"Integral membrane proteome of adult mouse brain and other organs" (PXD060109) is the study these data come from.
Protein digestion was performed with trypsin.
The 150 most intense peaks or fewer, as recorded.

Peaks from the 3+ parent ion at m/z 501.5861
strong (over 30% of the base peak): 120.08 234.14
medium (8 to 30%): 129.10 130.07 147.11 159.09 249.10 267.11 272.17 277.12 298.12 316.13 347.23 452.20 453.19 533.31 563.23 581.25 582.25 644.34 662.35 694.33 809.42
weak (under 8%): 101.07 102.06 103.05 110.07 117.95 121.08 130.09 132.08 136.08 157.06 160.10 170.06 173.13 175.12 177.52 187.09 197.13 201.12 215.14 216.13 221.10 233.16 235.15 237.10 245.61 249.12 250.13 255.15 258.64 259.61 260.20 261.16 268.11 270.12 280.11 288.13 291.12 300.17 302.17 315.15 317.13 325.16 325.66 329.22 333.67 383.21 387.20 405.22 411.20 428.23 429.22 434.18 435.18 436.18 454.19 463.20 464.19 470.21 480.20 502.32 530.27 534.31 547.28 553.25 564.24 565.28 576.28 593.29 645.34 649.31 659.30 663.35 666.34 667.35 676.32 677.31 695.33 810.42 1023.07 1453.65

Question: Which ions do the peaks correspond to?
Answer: 147.11 [y1], 234.14 [y2], 347.23 [y3], 533.31 [y4], 662.35 [y5], 809.42 [y6], 405.22 [y6(2+)], 267.11 [b2], 453.19 [b3], 581.25 [b4], 291.12 [b4(2+)], 694.33 [b5], 129.10 [y1-H2O], 130.09 [y1-NH3], 216.13 [y2-H2O], 329.22 [y3-H2O], 258.64 [y4-NH3(2+)], 644.34 [y5-H2O], 249.10 [b2-H2O], 435.18 [b3-H2O], 563.23 [b4-H2O], 676.32 [b5-H2O], 102.06 [a1], 666.34 [a5], 173.13 [int IS-CO], 201.12 [int IS], 233.16 [int LF-CO], 249.12 [int FE-CO], 261.16 [int LF], 272.17 [int WI-CO], 277.12 [int FE], 288.13 [int EW-CO], 298.12 [int EW-H2O], 300.17 [int WI], 315.15 [int WQ], 316.13 [int EW], 387.20 [int WIS], 428.23 [int WQL], 463.20 [int FEW], 576.28 [int LFEW], 101.07 [Imm-Q], 110.07 [Imm-H], 120.08 [Imm-F], 159.09 [Imm-W], 121.08 [Imm-F 13C], 160.10 [Imm-W 13C], 235.15 [y2 13C], 268.11 [b2 13C], 317.13 [int EW 13C], 436.18 [b3-H2O 13C], 454.19 [b3 13C], 534.31 [y4 13C], 564.24 [b4-H2O 13C], 582.25 [b4 13C], 645.34 [y5-H2O 13C], 663.35 [y5 13C], 695.33 [b5 13C], 810.42 [y6 13C]

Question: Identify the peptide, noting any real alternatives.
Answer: EHWQLFEWISK [99%]

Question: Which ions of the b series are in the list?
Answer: b2, b3, b4 and b5.

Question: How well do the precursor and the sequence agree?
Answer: From the calculated m/z, 501.5857, an error of +0.7 ppm follows.